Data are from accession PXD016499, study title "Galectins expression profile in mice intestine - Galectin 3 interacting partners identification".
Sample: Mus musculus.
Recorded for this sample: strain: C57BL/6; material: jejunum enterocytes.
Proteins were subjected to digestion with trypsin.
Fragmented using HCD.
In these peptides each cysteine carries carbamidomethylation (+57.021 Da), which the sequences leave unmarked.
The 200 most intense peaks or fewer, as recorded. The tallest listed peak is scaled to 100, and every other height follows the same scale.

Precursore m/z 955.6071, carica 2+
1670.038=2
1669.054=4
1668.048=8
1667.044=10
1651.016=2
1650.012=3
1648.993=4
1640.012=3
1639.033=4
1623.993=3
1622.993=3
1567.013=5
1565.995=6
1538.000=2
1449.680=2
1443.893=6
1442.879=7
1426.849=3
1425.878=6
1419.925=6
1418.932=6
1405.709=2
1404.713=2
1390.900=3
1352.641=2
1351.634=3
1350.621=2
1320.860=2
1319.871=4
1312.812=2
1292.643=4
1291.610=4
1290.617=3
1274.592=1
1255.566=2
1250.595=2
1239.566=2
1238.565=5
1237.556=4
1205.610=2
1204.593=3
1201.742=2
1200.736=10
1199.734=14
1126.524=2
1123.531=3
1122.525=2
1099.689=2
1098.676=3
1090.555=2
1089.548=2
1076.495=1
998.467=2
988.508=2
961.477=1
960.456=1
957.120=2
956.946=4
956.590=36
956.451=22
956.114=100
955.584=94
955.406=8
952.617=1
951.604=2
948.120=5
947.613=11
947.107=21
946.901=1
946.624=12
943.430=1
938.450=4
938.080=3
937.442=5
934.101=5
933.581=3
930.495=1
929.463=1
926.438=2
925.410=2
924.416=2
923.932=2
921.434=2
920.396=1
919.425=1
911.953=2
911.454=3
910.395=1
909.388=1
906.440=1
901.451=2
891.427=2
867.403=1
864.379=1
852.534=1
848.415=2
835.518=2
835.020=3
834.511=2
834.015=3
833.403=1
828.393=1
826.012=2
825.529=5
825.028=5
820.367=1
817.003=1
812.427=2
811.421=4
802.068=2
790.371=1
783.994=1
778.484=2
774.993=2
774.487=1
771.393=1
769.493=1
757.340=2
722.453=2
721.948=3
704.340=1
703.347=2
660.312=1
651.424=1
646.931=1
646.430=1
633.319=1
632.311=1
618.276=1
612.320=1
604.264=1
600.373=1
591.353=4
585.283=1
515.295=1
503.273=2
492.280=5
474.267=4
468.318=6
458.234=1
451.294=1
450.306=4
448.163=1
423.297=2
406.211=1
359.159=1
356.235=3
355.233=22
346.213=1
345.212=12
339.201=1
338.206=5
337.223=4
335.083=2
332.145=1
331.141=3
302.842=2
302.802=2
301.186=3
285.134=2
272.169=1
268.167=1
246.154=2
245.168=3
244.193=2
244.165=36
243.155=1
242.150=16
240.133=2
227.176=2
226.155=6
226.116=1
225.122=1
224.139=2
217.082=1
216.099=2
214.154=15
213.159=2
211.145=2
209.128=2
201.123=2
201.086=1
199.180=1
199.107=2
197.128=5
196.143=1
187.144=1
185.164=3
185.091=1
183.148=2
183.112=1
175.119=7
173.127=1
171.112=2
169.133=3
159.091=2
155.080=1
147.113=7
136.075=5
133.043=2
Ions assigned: 147.113 is y1, 244.165 is y2, 345.212 is y3, 492.280 is y4, 591.353 is y5, 1442.879 is y12, 721.948 is y12++, 778.484 is y13++, 835.020 is y14++, 242.150 is b2, 355.233 is b3, 468.318 is b4, 1319.871 is b11, 1418.932 is b12, 1565.995 is b13, 1667.044 is b14, 834.015 is b14++, 226.155 is y2-H2O, 474.267 is y4-H2O, 1425.878 is y12-NH3, 769.493 is y13-H2O++, 224.139 is b2-H2O, 225.122 is b2-NH3, 337.223 is b3-H2O, 338.206 is b3-NH3, 450.306 is b4-H2O, 451.294 is b4-NH3, 651.424 is b11-H2O++, 774.487 is b13-H2O++, 774.993 is b13-NH3++, 825.028 is b14-H2O++, 214.154 is a2, 1538.000 is a13, 1639.033 is a14, 171.112 is internal TP-CO, 183.148 is internal LP-CO, 185.164 is internal IV-CO, 199.107 is internal TP, 199.180 is internal IL-CO, 211.145 is internal LP, 213.159 is internal IV, 227.176 is internal IL, 423.297 is internal PLIV, 243.155 is b2 iso1, 245.168 is y2 iso1, 346.213 is y3 iso1, 356.235 is b3 iso1, 722.453 is y12++ iso1, 825.529 is b14-H2O++ iso1, 834.511 is b14++ iso1, 835.518 is y14++ iso1, 1419.925 is b12 iso1, 1443.893 is y12 iso1, 1668.048 is b14 iso1, 1669.054 is b14 iso2
Proposed peptide: QILLPFRKPLIVFTPK [0.99]
PTMs: none
Elemental formula: C95H156N22O19
Mass error: +4.2 ppm
Matched intensity: 31%
Bond coverage: 8 of 15
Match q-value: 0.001
Neutral mass: 1909.200 Da
Stretches of unproven order: Q1-I2, P5-I11